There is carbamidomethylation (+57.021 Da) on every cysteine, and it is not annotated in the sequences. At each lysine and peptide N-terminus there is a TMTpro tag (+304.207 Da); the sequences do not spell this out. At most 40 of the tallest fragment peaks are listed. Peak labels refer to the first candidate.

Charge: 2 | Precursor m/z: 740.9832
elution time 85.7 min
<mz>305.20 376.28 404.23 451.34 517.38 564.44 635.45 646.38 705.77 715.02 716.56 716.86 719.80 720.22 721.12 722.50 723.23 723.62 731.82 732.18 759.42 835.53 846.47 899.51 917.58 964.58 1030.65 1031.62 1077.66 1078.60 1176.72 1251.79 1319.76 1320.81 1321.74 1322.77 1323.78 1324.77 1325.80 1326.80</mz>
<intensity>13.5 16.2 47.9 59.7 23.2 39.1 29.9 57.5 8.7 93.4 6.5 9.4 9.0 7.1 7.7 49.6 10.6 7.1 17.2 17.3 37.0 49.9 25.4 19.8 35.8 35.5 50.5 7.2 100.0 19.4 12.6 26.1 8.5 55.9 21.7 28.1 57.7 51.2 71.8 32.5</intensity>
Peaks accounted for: 451.34 (y1 +K), 564.44 (y2 +L), 635.45 (y3 +A), 722.50 (y4 +S), 835.53 (y5 +L), 964.58 (y6 +E), 1077.66 (y7 +L), 404.23 (b1 +V), 517.38 (b2 +L), 646.38 (b3 +E), 759.42 (b4 +L), 846.47 (b5 +S), 917.58 (b6 +A), 1030.65 (b7 +L), 899.51 (b6-18), 376.28 (a1), 732.18 (parent-18^2), 1031.62 (b7+i), 1078.60 (y7+i)
Possible peptides:
1. VLELSALK 0.99
Mods: only the fixed ones; Elemental formula: C56[13C]14H123N11[15N]4O18; Precursor mass error: -0.2 ppm; Matched intensity: 56%; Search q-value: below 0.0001; Precursor neutral mass: 1479.952 Da; Stretches of unproven order: none

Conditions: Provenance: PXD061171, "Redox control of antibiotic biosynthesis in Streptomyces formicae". The sample material stems from Streptomyces formicae. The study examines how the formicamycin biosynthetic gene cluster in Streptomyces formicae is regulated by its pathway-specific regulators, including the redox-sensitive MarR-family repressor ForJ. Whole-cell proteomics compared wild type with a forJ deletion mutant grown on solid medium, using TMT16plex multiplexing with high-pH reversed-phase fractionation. Sample conditions: material: whole-cell biomass; medium: SFM agar; time: 5 days growth. Digested with trypsin. Instrument: Orbitrap Eclipse (fragmentation by CID). Fragment tolerance: 0.5 m/z.